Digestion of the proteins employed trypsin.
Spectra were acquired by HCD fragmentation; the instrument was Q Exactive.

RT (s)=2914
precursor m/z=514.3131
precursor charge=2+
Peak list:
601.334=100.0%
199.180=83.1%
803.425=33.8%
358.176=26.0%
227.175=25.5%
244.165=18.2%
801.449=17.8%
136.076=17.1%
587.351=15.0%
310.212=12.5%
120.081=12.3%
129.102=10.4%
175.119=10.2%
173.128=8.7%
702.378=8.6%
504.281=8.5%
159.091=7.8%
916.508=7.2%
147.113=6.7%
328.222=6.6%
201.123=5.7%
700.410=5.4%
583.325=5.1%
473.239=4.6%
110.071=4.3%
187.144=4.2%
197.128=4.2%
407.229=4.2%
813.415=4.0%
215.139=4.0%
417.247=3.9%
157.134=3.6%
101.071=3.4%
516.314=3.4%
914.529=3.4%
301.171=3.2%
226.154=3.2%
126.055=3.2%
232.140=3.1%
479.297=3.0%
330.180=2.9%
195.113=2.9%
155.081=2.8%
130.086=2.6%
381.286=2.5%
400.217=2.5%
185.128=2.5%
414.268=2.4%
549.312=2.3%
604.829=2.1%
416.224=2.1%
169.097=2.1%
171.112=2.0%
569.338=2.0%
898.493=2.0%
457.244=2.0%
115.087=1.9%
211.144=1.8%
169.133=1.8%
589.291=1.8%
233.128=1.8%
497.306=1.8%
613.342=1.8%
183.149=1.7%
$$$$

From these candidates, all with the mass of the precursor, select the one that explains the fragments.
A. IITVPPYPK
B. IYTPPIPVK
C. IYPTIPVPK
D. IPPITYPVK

Candidate A. Count the b and y ions that match: 10 for A, 2 for B, 3 for C and 3 for D.

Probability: 0.99
Marked peaks: 147.113 -> y_1, 244.165 -> y_2, 407.229 -> y_3, 504.281 -> y_4, 601.334 -> y_5, 301.171 -> y_5^2, 801.449 -> y_7, 914.529 -> y_8, 227.175 -> b_2, 328.222 -> b_3, 129.102 -> y_1-H2O, 130.086 -> y_1-NH3, 226.154 -> y_2-H2O, 310.212 -> b_3-H2O, 199.180 -> a_2, 169.133 -> internal VP-CO, 173.128 -> internal TV-CO, 187.144 -> internal IT-CO, 195.113 -> internal PP, 197.128 -> internal VP, 201.123 -> internal TV, 215.139 -> internal IT, 358.176 -> internal PPY, 457.244 -> internal VPPY, 136.076 -> immonium Y